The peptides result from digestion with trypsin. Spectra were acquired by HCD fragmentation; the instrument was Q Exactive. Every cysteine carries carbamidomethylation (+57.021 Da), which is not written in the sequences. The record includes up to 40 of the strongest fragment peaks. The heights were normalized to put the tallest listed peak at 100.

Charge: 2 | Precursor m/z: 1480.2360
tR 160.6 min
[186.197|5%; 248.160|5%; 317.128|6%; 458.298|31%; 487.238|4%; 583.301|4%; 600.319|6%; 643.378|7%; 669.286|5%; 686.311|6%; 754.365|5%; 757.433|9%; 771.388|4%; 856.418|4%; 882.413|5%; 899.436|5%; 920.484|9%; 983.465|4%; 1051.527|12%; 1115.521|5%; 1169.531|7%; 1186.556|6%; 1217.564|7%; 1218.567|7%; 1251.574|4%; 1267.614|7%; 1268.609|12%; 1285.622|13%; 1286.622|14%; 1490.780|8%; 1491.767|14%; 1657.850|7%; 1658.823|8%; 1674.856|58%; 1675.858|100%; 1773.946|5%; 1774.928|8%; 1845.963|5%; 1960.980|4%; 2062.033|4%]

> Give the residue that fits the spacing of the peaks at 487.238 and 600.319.
The gap amounts to 113.081; the matching residue is leucine or isoleucine (L/I) at residue mass 113.084.

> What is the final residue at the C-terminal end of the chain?
Lysine, K.

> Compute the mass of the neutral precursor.
From (m/z − 1.00728) × 2 we get 2958.457 Da.

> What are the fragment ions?
248.160 -> y2 +TK, 458.298 -> y4 +PI, 643.378 -> y6 +GQ, 920.484 -> y8 +YN, 1051.527 -> y9 +M, 1490.780 -> y13, 1674.856 -> y15 +PS, 317.128 -> b3 +MGQ, 487.238 -> b5 +LG, 600.319 -> b6 +L, 771.388 -> b8 +GN, 899.436 -> b9 +Q, 1115.521 -> b11 +TD, 1186.556 -> b12 +A, 1285.622 -> b13 +V, 754.365 -> b8-NH3, 882.413 -> b9-NH3, 983.465 -> b10-NH3, 1169.531 -> b12-NH3, 1267.614 -> b13-H2O, 1268.609 -> b13-NH3, 1286.622 -> b13 isotope, 1675.858 -> y15 isotope

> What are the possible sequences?
MGQLGLGNQTDAVPSPTQIMYNGQPITK
Probability correct: 99%
Competing matches: none found

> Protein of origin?
Regulator of chromosome condensation 2 (RCC2, A0A8V0ZE79, Gallus gallus), residues 231 to 258; the same sequence is also encoded elsewhere (other genes: 1).

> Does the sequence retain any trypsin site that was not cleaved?
Missed cleavages: none.

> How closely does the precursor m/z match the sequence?
Theoretical m/z = 1480.2362, thus error = -0.2 ppm.